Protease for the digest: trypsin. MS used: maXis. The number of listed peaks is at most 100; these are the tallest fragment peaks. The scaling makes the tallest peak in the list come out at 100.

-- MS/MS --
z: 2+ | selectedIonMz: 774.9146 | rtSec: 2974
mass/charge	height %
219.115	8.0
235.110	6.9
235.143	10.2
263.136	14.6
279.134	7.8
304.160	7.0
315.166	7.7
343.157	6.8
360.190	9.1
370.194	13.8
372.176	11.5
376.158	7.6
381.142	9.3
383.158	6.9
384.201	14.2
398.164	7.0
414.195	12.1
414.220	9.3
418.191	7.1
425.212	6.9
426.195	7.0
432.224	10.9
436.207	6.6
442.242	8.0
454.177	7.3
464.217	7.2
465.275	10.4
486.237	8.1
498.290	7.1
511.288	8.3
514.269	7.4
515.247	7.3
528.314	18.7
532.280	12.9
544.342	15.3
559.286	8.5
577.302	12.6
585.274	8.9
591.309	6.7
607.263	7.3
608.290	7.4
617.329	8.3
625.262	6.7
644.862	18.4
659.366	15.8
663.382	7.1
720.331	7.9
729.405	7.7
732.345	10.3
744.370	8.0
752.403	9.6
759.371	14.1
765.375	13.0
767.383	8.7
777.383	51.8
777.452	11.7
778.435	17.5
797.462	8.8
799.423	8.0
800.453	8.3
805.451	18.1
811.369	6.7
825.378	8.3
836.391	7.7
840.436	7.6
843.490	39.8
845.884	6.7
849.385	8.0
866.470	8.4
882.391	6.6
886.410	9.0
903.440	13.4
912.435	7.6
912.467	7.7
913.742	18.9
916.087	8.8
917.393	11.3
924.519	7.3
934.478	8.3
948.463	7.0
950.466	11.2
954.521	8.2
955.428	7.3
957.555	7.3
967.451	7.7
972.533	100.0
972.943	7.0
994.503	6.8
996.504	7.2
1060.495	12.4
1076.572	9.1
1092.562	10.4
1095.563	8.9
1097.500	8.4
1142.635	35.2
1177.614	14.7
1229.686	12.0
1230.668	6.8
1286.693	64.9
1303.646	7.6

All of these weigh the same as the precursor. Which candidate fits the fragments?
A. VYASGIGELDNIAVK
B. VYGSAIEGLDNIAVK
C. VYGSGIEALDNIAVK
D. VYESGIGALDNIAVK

C, peptide VYGSGIEALDNIAVK. How many b and y ions does each candidate match? 7 for A, 9 for B, 12 for C and 7 for D.

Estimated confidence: 99%
Labelled peaks: a2 235.143; b2 263.136; internal-GSGI 315.166; internal-ALDN 414.195; b5 464.217; y5 544.342; b6-H2O 559.286; b6 577.302; y6 659.366; b8-H2O 759.371; b8 777.383; y8 843.490; y9-H2O 954.521; y9 972.533; y11 1142.635; y12 1229.686; y13 1286.693; b13 1303.646